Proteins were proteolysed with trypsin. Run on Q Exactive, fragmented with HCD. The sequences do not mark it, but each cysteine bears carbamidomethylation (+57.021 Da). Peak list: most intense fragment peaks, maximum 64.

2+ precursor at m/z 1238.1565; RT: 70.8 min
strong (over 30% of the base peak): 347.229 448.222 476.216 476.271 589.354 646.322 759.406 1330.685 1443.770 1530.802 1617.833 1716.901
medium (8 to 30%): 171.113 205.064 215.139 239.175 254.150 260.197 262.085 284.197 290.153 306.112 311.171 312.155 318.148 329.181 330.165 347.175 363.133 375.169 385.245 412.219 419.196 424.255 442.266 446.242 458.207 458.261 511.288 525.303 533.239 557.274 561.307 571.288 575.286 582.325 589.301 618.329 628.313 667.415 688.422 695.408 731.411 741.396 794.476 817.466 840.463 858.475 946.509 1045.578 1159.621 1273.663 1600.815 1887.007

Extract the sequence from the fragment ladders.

The precursor m/z of 1238.1565 at charge 2+ translates to a neutral mass of 2474.298 Da.

y series (read from the C-terminus; start 19.018, water plus a proton):
y2 260.197: +241.179 = a mass that would fit K + L/I
y3 347.229: +87.032 = S
y4 476.271: +129.042 = E
y5 589.354: +113.083 = L/I
y6 688.422: +99.068 = V
y7 817.466: +129.044 = E
y8 946.509: +129.043 = E
y9 1045.578: +99.069 = V
y10 1159.621: +114.043 = N
y11 1273.663: +114.042 = N
y12 1330.685: +57.022 = G
y13 1443.770: +113.085 = L/I
y14 1530.802: +87.032 = S
y15 1617.833: +87.031 = S
y16 1716.901: +99.068 = V
y18 1887.007: +170.106 = a mass that would fit A + V, or G + L/I
Delta mass, final y ion to intact peptide (MH+): 588.30 = unidentified residues

b series, read from the N-terminus, starting from a proton (1.007):
b2 171.113: +170.106 = a mass that would fit A + V, or G + L/I
b3 284.197: +113.084 = L/I
b4 385.245: +101.048 = T
b5 442.266: +57.021 = G
b6 589.301: +147.035 = M(+15.99)
b7 646.322: +57.021 = G
b8 759.406: +113.084 = L/I
b9 858.475: +99.069 = V

So far the sequence reads [gap 170.106]LTGM(+15.99)GLVSSLGNNVEEVLES[gap 241.179], with masses in place of the unread parts. Read L as L or I.

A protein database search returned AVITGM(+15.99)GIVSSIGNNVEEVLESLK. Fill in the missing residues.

- AV: calculated 170.106, observed 170.106
- LK: calculated 241.179, observed 241.179
Calculated mass 2474.294 Da; observed 2474.298 Da.

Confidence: 0.99
Assignments: 171.11 -> b2; 205.06 -> int GM(+15.99); 215.14 -> int IT; 260.20 -> y2; 262.09 -> int GM(+15.99)G; 284.20 -> b3; 306.11 -> int TGM(+15.99); 312.16 -> int LES-H2O; 318.15 -> int M(+15.99)GI; 330.17 -> int LES; 347.23 -> y3; 363.13 -> int TGM(+15.99)G; 375.17 -> int GM(+15.99)GI; 385.25 -> b4; 419.20 -> int ITGM(+15.99); 424.26 -> b5-H2O; 442.27 -> b5; 458.26 -> y4-H2O; 476.27 -> y4; 525.30 -> b6-CH4SO; 561.31 -> a6; 571.29 -> b6-H2O; 582.33 -> b7-CH4SO; 589.30 -> b6; 589.35 -> y5; 618.33 -> a7; 628.31 -> b7-H2O; 646.32 -> b7; 688.42 -> y6; 695.41 -> b8-CH4SO; 731.41 -> a8; 741.40 -> b8-H2O; 759.41 -> b8; 794.48 -> b9-CH4SO; 817.47 -> y7; 840.46 -> b9-H2O; 858.48 -> b9; 946.51 -> y8; 1045.58 -> y9; 1159.62 -> y10; 1273.66 -> y11; 1330.69 -> y12; 1443.77 -> y13; 1530.80 -> y14; 1600.82 -> y15-NH3; 1617.83 -> y15; 1716.90 -> y16; 1887.01 -> y18